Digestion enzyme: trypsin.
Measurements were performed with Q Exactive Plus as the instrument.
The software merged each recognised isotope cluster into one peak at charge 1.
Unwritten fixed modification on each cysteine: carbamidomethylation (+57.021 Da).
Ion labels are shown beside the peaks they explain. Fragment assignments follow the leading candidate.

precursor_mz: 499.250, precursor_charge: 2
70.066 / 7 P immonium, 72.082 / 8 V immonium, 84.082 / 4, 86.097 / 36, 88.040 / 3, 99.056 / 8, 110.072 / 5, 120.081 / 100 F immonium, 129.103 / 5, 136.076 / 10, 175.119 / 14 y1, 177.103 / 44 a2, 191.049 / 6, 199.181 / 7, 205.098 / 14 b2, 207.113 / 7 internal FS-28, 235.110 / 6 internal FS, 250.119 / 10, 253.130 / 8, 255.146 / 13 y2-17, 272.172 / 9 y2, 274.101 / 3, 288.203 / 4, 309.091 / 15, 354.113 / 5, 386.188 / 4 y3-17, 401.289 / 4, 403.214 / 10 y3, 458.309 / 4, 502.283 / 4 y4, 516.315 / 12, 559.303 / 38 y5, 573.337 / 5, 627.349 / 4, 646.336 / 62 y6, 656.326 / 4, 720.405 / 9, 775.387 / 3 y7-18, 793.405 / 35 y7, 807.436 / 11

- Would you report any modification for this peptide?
  No, none.

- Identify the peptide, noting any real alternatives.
    GFFSGVMPR	99%

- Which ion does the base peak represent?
  The peak at m/z 120.081 is the ion F immonium, which here means the immonium ion of phenylalanine.

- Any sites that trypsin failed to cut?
  None present.

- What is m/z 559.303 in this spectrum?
  m/z 559.303 is labelled y5, which refers to the last 5 residues (GVMPR), charge 1+.